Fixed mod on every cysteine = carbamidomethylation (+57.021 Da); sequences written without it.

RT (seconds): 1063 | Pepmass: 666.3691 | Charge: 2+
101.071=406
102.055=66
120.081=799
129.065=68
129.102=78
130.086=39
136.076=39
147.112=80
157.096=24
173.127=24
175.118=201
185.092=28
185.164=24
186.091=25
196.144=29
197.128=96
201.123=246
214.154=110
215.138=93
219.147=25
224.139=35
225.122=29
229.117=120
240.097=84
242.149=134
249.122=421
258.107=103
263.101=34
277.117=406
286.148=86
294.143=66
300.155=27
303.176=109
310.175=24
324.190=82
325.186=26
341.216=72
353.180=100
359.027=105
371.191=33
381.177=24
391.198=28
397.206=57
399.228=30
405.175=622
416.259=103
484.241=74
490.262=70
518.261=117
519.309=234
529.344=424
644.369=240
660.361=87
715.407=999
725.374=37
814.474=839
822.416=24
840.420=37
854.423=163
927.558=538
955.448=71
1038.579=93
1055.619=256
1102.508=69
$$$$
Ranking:
1. FEQLVADLIQR | almost certain
Calculated mass: 1330.7245 Da
Matched intensity: 81%
Backbone bonds with an ion: 9 of 10
Fragment matches:
175.118 → y1+
303.176 → y2+
416.259 → y3+
529.344 → y4+
644.369 → y5+
715.407 → y6+
814.474 → y7+
927.558 → y8+
1055.619 → y9+
277.117 → b2+
405.175 → b3+
518.261 → b4+
286.148 → y2-NH3+
519.309 → y9-H2O++
249.122 → a2+
490.262 → a4+
201.123 → internal DL-CO
214.154 → internal QL-CO
229.117 → internal DL
240.097 → internal EQ-H2O
242.149 → internal QL
258.107 → internal EQ
300.155 → internal ADL
341.216 → internal QLV
353.180 → internal EQL-H2O
371.191 → internal EQL
101.071 → Imm-Q
102.055 → Imm-E
120.081 → Imm-F

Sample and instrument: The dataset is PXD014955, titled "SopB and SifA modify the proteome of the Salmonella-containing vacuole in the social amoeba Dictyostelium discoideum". The study's record names Dictyostelium discoideum and Salmonella enterica subsp. enterica serovar Typhimurium str. 14028S. Experimental condition: fraction: gel slice 4. Protease: trypsin. Spectra were recorded on Q Exactive using HCD fragmentation.